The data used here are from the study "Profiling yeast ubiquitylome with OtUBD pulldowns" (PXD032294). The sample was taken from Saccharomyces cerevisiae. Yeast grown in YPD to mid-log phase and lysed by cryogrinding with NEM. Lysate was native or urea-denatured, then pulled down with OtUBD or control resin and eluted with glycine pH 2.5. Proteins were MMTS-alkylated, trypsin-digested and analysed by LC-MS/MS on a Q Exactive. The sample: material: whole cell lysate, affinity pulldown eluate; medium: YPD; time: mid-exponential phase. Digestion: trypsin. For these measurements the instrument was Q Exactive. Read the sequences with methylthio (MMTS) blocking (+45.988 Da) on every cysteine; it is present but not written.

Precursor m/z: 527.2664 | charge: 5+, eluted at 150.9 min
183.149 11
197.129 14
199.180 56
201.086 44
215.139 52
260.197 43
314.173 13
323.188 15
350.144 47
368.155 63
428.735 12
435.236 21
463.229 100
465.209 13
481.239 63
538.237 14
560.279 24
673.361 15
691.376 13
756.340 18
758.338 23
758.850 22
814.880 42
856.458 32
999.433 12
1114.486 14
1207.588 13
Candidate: ETHIPLAEILGDTKDKDAFCELK [90%]
Modifications: only the fixed ones
Chemical formula: C115H186N28O38S2
Calculated monoisotopic mass: 2631.2924 Da
Precursor mass error: +1.2 ppm
Matched intensity: 66%
Source protein: UBX domain-containing protein 2 (UBX2, Q04228)
Precursor neutral mass: 2631.296 Da
Order not fixed by the main ion series: E1-H3, P5-L6, A7-I9, G11-K14, D15-D17, A18-F19, C20-E21, L22-K23
Interpreted peaks:
ion	m/z
int(AE)	201.086
y2	260.197
int(LAE)	314.173
b3-H2O	350.144
b3	368.155
b4-H2O	463.229
b4	481.239
y4	538.237
b5-H2O	560.279
b6-H2O	673.361
b6	691.376
y6	756.340
y13²⁺	758.338
y14²⁺	814.880
y9	1114.486